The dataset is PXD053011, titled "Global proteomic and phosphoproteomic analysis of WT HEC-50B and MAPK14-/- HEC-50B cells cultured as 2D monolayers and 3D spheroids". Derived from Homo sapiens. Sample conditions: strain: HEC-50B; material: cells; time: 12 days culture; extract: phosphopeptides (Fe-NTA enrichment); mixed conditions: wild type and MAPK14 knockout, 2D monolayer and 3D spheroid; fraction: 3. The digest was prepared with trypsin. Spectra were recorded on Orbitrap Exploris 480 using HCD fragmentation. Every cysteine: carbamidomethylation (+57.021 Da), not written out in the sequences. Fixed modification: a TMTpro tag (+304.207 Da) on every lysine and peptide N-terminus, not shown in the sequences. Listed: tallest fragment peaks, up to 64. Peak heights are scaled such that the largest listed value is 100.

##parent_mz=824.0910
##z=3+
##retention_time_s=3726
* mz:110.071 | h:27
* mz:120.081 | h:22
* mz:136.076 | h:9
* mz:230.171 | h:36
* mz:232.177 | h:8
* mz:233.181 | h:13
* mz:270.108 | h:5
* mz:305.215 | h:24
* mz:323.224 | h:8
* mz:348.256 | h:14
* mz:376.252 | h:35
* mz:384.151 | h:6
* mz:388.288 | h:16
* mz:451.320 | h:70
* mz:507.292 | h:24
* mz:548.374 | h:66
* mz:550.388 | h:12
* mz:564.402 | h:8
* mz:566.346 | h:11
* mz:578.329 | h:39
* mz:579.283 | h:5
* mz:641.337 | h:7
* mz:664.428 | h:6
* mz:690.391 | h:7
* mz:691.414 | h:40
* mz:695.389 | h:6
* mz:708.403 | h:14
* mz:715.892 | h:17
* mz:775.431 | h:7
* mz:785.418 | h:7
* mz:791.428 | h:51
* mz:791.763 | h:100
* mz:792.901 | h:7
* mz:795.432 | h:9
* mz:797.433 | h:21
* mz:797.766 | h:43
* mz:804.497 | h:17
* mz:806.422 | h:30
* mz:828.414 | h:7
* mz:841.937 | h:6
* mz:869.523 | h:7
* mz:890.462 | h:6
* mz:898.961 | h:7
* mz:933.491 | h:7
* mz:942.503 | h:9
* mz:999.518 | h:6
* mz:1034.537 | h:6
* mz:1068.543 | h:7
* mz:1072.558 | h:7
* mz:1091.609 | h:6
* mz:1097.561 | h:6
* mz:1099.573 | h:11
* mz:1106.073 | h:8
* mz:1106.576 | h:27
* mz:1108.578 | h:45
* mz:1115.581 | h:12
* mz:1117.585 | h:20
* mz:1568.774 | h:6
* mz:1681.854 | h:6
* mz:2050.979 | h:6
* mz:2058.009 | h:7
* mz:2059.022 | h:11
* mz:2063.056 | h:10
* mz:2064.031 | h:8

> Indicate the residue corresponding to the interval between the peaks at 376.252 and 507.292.
The gap comes to 131.040. The residue that fits is methionine (M), residue mass 131.040.

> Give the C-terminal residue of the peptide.
K, that is, lysine.

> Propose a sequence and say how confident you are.
AMAILGTEGRGS(ph)FSCPK
Probability: 98%

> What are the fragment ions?
120.081 is F immonium, 305.215 is tag ion, 348.256 is a(1), 376.252 is b(1), 451.320 is y(1), 507.292 is b(2), 548.374 is y(2), 578.329 is b(3), 641.337 is y(9)-H3PO4^2+, 690.391 is y(3)-H2O, 691.414 is b(4), 708.403 is y(3), 715.892 is b(12)-H3PO4^2+, 791.428 is precursor-H3PO4^3+, 791.763 is precursor-H3PO4^3+ isotope, 795.432 is y(4), 804.497 is b(5), 933.491 is y(15)-H3PO4^2+, 942.503 is y(5), 1068.543 is y(7)-H3PO4, 1091.609 is b(8), 1568.774 is y(12)-H3PO4, 1681.854 is y(13)-H3PO4

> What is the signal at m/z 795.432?
mz=795.432; ion=y(4); description=the last 4 residues (SCPK), charge 1+

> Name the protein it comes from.
KICSTOR complex protein SZT2 (SZT2, Q5T011), residues 2948 to 2964.

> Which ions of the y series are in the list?
y1, y2, y3, y4 and y5.